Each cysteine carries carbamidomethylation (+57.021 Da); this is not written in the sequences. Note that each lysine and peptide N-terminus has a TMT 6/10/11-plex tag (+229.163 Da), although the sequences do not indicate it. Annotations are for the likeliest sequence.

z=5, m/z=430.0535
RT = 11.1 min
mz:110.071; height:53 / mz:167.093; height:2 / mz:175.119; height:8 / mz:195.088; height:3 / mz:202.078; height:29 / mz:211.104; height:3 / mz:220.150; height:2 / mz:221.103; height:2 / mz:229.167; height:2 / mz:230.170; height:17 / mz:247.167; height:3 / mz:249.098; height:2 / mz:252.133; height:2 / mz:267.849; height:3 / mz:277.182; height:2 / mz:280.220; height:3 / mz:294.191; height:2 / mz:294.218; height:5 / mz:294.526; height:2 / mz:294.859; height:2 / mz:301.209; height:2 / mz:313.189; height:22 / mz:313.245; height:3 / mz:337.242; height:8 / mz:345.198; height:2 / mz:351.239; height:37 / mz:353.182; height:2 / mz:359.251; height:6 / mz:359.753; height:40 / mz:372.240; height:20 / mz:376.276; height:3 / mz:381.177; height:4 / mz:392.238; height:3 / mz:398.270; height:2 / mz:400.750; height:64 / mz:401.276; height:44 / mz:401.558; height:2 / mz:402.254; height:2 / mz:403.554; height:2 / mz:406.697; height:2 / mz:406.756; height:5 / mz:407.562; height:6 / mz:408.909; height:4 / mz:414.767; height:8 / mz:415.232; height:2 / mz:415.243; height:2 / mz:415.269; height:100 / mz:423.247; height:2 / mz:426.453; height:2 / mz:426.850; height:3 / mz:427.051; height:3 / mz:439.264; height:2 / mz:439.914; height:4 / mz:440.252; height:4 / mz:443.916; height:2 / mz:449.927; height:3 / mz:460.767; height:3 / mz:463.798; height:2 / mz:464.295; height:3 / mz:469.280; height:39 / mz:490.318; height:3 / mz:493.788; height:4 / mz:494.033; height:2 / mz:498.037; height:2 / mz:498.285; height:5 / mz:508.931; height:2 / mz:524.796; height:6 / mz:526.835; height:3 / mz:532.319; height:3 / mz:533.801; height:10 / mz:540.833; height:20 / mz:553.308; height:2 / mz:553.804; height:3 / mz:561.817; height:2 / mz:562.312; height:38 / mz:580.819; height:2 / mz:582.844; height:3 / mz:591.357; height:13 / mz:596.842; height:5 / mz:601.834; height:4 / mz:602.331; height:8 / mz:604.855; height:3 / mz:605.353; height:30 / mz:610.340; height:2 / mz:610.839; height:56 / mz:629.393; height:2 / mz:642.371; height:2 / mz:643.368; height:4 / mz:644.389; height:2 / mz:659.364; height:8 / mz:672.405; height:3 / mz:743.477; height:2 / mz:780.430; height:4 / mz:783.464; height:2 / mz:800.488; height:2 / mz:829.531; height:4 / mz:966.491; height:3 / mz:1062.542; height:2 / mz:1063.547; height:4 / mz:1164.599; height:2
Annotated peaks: Imm-H = 110.071, internal HG-CO = 167.093, y1 = 175.119, internal HG = 195.088, whole tag = 230.170, internal PPG = 252.133, b1 2+ = 294.218, y6 3+ = 313.189, b2 2+ = 351.239, y4 2+ = 372.240, internal PPGQ[Deamidated] = 381.177, y5-NH3 2+ = 392.238, y5 2+ = 400.750, b3-NH3 2+ = 406.756, y9 3+ = 407.562, b3 2+ = 415.269, prec-H2O 5+ = 426.453, y10 3+ = 439.914, y10 3+ M+1 = 440.252, y6-NH3 2+ = 460.767, b4 2+ = 463.798, y6 2+ = 469.280, b6-NH3 2+ = 532.319, y7 2+ = 533.801, b6 2+ = 540.833, y8-NH3 2+ = 553.804, y8 2+ = 562.312, b7-NH3 2+ = 596.842, y9-NH3 2+ = 602.331, b7 2+ = 605.353, y9 2+ = 610.839, y3-NH3 = 629.393, y10 2+ = 659.364, y4 = 743.477, y5-NH3 = 783.464, y5 = 800.488, b3 = 829.531
Suggested sequence: KNQPPGQ[Deamidated]HGPNKR - confident
Formula: C85[13C]12H159N26[15N]3O25
Calculated mass: 2145.2376 Da
Precursor mass error: -3.0 ppm
Neutral mass: 2145.231 Da

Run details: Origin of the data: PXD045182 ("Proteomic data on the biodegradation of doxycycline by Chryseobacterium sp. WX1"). Biological source: Chryseobacterium sp. P567. Recorded for this sample: strain: WX1; material: cells; time: 24 h; medium: doxycycline degradation medium. Digest: trypsin. These are HCD spectra acquired on Orbitrap Exploris 480.